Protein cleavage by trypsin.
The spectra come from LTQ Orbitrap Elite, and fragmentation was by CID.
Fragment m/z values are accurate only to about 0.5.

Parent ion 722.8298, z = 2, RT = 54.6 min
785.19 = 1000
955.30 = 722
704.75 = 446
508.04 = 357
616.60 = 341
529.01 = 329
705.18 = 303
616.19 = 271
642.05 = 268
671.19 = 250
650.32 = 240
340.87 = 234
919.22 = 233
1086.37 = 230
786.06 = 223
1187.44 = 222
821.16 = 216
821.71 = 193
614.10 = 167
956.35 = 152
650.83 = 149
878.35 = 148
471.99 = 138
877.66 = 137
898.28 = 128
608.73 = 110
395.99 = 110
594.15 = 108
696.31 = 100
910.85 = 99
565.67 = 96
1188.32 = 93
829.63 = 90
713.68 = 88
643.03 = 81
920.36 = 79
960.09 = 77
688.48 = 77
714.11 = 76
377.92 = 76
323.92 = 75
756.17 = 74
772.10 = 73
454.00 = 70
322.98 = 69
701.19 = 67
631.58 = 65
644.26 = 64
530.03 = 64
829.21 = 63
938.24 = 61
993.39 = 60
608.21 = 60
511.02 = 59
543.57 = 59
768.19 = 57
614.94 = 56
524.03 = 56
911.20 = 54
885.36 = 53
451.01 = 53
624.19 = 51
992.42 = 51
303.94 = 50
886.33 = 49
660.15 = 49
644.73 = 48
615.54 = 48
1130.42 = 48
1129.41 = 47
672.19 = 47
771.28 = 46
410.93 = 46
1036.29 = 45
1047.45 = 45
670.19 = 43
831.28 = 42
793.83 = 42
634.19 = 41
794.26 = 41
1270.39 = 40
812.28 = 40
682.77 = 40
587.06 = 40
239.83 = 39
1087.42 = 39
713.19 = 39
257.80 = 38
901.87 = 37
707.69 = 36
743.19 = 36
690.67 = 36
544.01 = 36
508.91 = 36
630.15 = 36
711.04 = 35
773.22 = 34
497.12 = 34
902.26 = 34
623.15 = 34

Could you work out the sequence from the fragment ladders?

The precursor is at m/z 722.8298, its charge is 2+, and its neutral mass is 1443.645 Da.

y ladder, starting at 19.018 for water plus a proton, read from the C-terminus:
y2 303.94: +284.92 = a gap consistent with E + R, or V + W
y3 451.01: +147.07 = F
y4 508.04: +57.03 = G
y5 671.19: +163.15 = Y
y6 785.19: +114.00 = N
y7 898.28: +113.09 = L/I
y8 955.30: +57.02 = G
y9 1086.37: +131.07 = M
y10 1187.44: +101.07 = T
The gap from the last y ion to the whole peptide (MH+) is 257.21, which corresponds to a gap consistent with A + W, or C(+57.02) + P, or E + K/Q, or R + T

Take a proton (1.007) as the start and read the b series from the N-terminus:
b(n) 660.15: +659.14 = a gap that this step does not resolve
b(n) 1270.39: +610.24 = a gap that this step does not resolve
From the last b ion up to MH+ less water: 156.25 = R

From b 1270.39, y 303.94 and the neutral mass: 128.67 = E

That gives [257.21]TMGLNYGFER; these steps do not settle the rest. L is written for L/I.

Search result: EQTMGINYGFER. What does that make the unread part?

257.21 Da is EQ, whose residues add up to 257.101.
The peptide's calculated mass is 1443.645 Da.

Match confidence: 99%
Fragment annotation:
303.94,y2
340.87,b3-H2O
451.01,y3
471.99,b4-H2O
508.04,y4
508.91,y4 isotope
529.01,b5-H2O
594.15,y10++
660.15,b6
671.19,y5
672.19,y5 isotope
713.68,precursor-H2O++
756.17,b7-H2O
768.19,y6-NH3
785.19,y6
786.06,y6 isotope
898.28,y7
919.22,b8-H2O
955.30,y8
956.35,y8 isotope
1086.37,y9
1087.42,y9 isotope
1187.44,y10
1188.32,y10 isotope
1270.39,b11